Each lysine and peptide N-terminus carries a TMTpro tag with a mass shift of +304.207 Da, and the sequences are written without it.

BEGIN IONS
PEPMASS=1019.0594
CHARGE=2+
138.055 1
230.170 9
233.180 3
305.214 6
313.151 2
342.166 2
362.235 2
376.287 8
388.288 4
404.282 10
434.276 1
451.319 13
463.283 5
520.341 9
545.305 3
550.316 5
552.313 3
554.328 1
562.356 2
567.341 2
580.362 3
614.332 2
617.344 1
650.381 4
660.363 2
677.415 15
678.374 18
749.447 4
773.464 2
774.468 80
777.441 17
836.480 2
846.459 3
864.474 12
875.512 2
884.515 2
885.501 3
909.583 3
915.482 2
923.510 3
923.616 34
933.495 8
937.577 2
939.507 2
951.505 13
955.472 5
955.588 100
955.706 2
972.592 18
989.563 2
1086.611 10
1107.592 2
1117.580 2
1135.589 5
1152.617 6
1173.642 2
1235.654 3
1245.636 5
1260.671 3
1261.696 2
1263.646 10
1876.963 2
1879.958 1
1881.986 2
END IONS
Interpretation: GTSQVSSPSQPPEK [99%]
Modified residues: only the fixed ones; Molecular formula: C75[13C]14H147N19[15N]4O30; Theoretical neutral mass: 2036.1035 Da; Precursor error: +0.4 ppm; Share of listed intensity explained: 52%; From protein: [F-actin]-monooxygenase MICAL3 (Mical3, Q8CJ19); Species: Mus musculus; Precursor neutral mass: 2036.104 Da; Order not shown by the fragments: none
Assignments: 774.47 y4; 678.37 b4; 777.44 b5; 677.42 y3; 951.51 b7; 451.32 y1; 864.47 b6; 1263.65 b10; 1086.61 y7; 933.50 b7-18; 305.21 tag ion; 550.32 b3; 1135.59 b9; 463.28 b2; 1245.64 b10-18; 749.45 a5; 650.38 a4; 885.50 y5-17; 923.51 a7; 1235.65 a10; 1260.67 y9; 846.46 b6-18; 580.36 y2; 362.24 b1; 313.15 int(PSQ); 1173.64 y8; 989.56 y6; 1107.59 a9; 660.36 b4-18; 562.36 y2-18; 1117.58 b9-18; 884.52 y5-18; 836.48 a6

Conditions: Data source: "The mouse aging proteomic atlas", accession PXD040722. Taxon: Mus musculus. Recorded for this sample: strain: C57BL/6J; genotype: wild type; mixed in run: ages 6, 15, 24 and 30 months. Enzyme: trypsin. Acquisition instrument: Orbitrap Fusion Lumos.